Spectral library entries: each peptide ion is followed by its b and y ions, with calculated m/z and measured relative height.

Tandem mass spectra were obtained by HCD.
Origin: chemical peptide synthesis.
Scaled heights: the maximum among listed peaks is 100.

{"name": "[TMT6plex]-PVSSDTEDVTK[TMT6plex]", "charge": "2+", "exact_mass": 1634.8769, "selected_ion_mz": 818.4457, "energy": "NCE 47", "peaks": [[327.223,17,"b1"],[376.276,100,"y1"],[426.291,97,"b2"],[477.323,76,"y2"],[513.323,47,"b3"],[576.392,63,"y3"],[600.355,16,"b4"],[691.419,15,"y4"],[715.382,83,"b5"],[816.430,13,"b6"],[921.509,13,"y6"],[945.473,12,"b7"],[1060.500,49,"b8"]]}

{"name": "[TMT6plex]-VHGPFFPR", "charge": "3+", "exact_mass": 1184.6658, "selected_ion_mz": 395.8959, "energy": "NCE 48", "peaks": [[175.119,45,"y1"],[210.124,2,"y3 2+"],[233.652,24,"b2 2+"],[262.163,3,"b3 2+"],[272.172,29,"y2"],[329.239,100,"b1"],[419.240,12,"y3"],[466.298,11,"b2"],[523.319,11,"b3"],[566.309,18,"y4"],[663.361,2,"y5"],[720.383,1,"y6"]]}

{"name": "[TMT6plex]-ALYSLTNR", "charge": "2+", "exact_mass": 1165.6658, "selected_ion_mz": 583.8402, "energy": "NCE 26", "peaks": [[175.119,100,"y1"],[289.162,7,"y2"],[301.207,63,"b1"],[390.210,9,"y3"],[414.291,54,"b2"],[577.355,51,"b3"],[590.326,33,"y5"],[664.387,63,"b4"],[753.389,59,"y6"],[777.471,75,"b5"],[866.473,77,"y7"],[878.518,77,"b6"],[992.561,61,"b7"]]}

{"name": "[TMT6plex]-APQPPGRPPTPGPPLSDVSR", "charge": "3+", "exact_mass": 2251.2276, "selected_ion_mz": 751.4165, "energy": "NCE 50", "peaks": [[175.119,73,"y1"],[262.151,14,"y2"],[301.207,100,"b1"],[361.219,72,"y3"],[387.211,3,"y7 2+"],[398.260,16,"b2"],[435.738,8,"y8 2+"],[464.248,2,"y9 2+"],[467.277,3,"b7 2+"],[476.246,8,"y4"],[512.775,2,"y10 2+"],[526.319,61,"b3"],[563.278,10,"y5"],[614.854,4,"b10 2+"],[623.371,1,"b4"],[660.351,6,"y13 2+"],[676.362,6,"y6"],[691.891,10,"b12 2+"],[738.402,1,"y14 2+"],[773.415,20,"y7"],[777.446,3,"b6"],[815.439,3,"y16 2+"],[863.965,1,"y17 2+"],[870.468,14,"y8"],[927.489,13,"y9"],[1024.542,32,"y10"],[1125.590,5,"y11"],[1222.643,8,"y12"],[1319.695,11,"y13"]]}

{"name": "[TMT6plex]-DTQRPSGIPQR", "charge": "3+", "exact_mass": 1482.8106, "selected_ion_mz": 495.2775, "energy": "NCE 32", "peaks": [[175.119,58,"y1"],[200.619,6,"y3 2+"],[303.178,1,"y2"],[345.197,37,"b1"],[365.706,100,"b4 2+"],[377.714,19,"y7 2+"],[400.230,25,"y3"],[446.245,11,"b2"],[455.764,2,"y8 2+"],[486.259,15,"b7 2+"],[519.794,4,"y9 2+"],[542.801,75,"b8 2+"],[570.318,62,"y10 2+"],[574.303,10,"b3"],[591.327,13,"b9 2+"],[655.357,50,"b10 2+"],[657.368,9,"y6"],[754.421,60,"y7"]]}

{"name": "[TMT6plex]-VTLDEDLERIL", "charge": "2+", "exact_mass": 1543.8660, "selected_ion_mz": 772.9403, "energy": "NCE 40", "peaks": [[245.186,9,"y2"],[329.239,51,"b1"],[401.287,27,"y3"],[430.286,40,"b2"],[530.330,16,"y4"],[543.370,28,"b3"],[643.414,85,"y5"],[650.851,26,"b9 2+"],[658.397,44,"b4"],[758.441,21,"y6"],[787.440,16,"b5"],[887.483,50,"y7"],[902.467,100,"b6"],[1002.510,12,"y8"],[1115.594,15,"y9"],[1144.594,18,"b8"],[1216.642,27,"y10"]]}

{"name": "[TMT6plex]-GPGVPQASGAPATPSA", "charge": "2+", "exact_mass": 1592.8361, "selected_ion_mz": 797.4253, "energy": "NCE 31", "peaks": [[177.087,7,"y2"],[274.140,100,"y3"],[287.192,3,"b1"],[375.187,17,"y4"],[441.266,4,"b3"],[540.334,81,"b4"],[543.277,30,"y6"],[614.314,1,"y7"],[765.446,12,"b6"],[836.483,10,"b7"],[923.515,8,"b8"],[980.536,14,"b9"],[1051.573,77,"b10"],[1054.516,1,"y12"],[1219.663,8,"b12"],[1320.711,22,"b13"]]}

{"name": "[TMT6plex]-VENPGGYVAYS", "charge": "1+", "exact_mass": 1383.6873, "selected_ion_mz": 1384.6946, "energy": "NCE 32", "peaks": [[329.239,28,"b1"],[458.281,54,"b2"],[572.324,98,"b3"],[669.377,11,"b4"],[726.398,22,"b5"],[783.420,47,"b6"],[813.378,17,"y8"],[946.483,100,"b7"],[1045.552,85,"b8"],[1116.589,70,"b9"],[1279.652,32,"b10"]]}

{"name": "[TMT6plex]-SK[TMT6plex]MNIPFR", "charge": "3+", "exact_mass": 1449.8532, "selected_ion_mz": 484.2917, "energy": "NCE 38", "peaks": [[175.119,48,"y1"],[317.202,4,"b1"],[322.187,2,"y2"],[337.734,9,"b2 2+"],[403.254,13,"b3 2+"],[419.240,18,"y3"],[460.275,100,"b4 2+"],[516.817,39,"b5 2+"],[532.324,4,"y4"],[565.344,2,"b6 2+"],[567.836,4,"y7 2+"],[638.878,8,"b7 2+"],[646.367,4,"y5"],[777.408,3,"y6"],[919.544,2,"b4"]]}

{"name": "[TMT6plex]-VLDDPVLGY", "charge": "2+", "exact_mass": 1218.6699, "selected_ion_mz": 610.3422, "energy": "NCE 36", "peaks": [[182.081,17,"y1"],[239.103,17,"y2"],[329.239,7,"b1"],[352.187,3,"y3"],[442.323,6,"b2"],[557.350,19,"b3"],[672.377,100,"b4"],[769.429,35,"b5"],[868.498,56,"b6"],[981.582,4,"b7"],[1038.603,2,"b8"]]}

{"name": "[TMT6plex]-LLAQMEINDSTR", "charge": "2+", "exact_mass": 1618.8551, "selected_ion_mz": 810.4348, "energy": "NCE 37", "peaks": [[175.119,42,"y1"],[276.167,8,"y2"],[343.254,85,"b1"],[363.199,100,"y3"],[456.338,53,"b2"],[478.226,8,"y4"],[527.375,36,"b3"],[592.269,7,"y5"],[655.434,48,"b4"],[705.353,25,"y6"],[786.474,22,"b5"],[834.395,9,"y7"],[915.517,45,"b6"],[965.436,18,"y8"],[1028.601,10,"b7"],[1093.494,18,"y9"],[1142.644,5,"b8"],[1164.531,41,"y10"],[1257.671,15,"b9"],[1277.615,41,"y11"],[1344.703,1,"b10"],[1445.751,9,"b11"]]}

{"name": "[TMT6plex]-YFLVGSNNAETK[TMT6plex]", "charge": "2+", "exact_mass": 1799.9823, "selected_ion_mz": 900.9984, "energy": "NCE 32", "peaks": [[376.276,77,"y1"],[393.234,64,"b1"],[477.323,45,"y2"],[540.302,74,"b2"],[606.366,20,"y3"],[653.386,93,"b3"],[677.403,17,"y4"],[752.454,69,"b4"],[791.446,15,"y5"],[809.476,24,"b5"],[896.508,8,"b6"],[905.489,14,"y6"],[992.521,23,"y7"],[1010.551,9,"b7"],[1049.542,100,"y8"],[1124.594,13,"b8"],[1148.611,54,"y9"],[1195.631,10,"b9"],[1261.695,29,"y10"],[1324.673,16,"b10"],[1408.763,31,"y11"],[1425.721,9,"b11"]]}